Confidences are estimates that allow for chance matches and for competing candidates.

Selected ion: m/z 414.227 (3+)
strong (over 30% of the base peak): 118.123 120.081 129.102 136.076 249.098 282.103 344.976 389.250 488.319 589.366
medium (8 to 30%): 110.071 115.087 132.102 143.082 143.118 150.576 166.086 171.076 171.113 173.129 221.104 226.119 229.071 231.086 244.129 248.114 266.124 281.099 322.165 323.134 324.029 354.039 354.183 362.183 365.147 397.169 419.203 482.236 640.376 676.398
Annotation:
ion	m/z
y1 +I	132.102
y3 +RT	389.250
y4 +V	488.319
y5 +T	589.366
y6 +S	676.398
b2 +QH	266.124
b2-H2O	248.114
b2-NH3	249.098
b3-NH3	362.183
b4-NH3	419.203
imm H	110.071
Peptide: QHLGESTVRTI - 99%
Cleavages seen: 6 of 10 | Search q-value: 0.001 | From protein: ATP synthase F(1) complex subunit beta, mitochondrial (ATP5F1B, P06576) | Location: 101-111 | Precursor neutral mass: 1239.659 Da | Stretches of unproven order: Q1-H2, L3-E5, R9-T10

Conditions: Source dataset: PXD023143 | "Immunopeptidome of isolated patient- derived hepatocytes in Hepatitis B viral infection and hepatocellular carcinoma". Source organism: Homo sapiens. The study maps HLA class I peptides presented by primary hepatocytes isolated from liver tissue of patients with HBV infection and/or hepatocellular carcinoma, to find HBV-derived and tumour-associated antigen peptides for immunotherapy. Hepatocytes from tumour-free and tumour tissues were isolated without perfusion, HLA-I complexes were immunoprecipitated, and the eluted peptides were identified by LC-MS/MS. HLA-I immunoprecipitation from isolated hepatocytes; peptides eluted with 0.15% TFA, 10 kDa filtered, C18/HLB desalted; nanoLC (50 cm C18, 2 h gradient) on Orbitrap Fusion Lumos, positive mode, DDA with HCD fragmentation. Experimental condition: extract: HLA-I bound peptides (immunoprecipitation). These peptides were analyzed without prior protease digestion. Instrument: Orbitrap Fusion Lumos, HCD.